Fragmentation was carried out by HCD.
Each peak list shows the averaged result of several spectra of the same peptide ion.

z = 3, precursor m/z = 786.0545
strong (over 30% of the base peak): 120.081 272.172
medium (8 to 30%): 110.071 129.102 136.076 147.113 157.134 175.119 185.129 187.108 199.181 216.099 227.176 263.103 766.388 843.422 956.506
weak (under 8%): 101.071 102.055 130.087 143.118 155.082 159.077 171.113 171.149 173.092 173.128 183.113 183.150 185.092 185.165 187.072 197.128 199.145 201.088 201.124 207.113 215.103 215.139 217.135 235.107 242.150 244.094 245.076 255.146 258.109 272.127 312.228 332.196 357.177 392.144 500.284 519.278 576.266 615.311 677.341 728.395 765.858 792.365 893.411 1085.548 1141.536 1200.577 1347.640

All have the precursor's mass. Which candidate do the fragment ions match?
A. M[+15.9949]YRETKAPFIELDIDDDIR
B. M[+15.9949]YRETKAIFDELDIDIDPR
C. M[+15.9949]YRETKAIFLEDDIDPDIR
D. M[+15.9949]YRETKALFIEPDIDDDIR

B. Matching b and y ions: 2 for A, 11 for B, 8 for C and 4 for D.

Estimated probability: 0.99
What each peak is:
272.172  y2
120.081  Imm-F
157.134  int. AI-CO
175.119  y1
185.129  int. AI
843.422  y7
136.076  Imm-Y
766.388  y13 2+
263.103  int. FD
956.506  y8
392.144  int. FDE
1200.577  y10
615.311  y5
728.395  y6
235.107  int. FD-CO
245.076  int. DE
1347.640  y11
1085.548  y9
332.196  int. AIF
255.146  y2-NH3
500.284  y4
102.055  Imm-E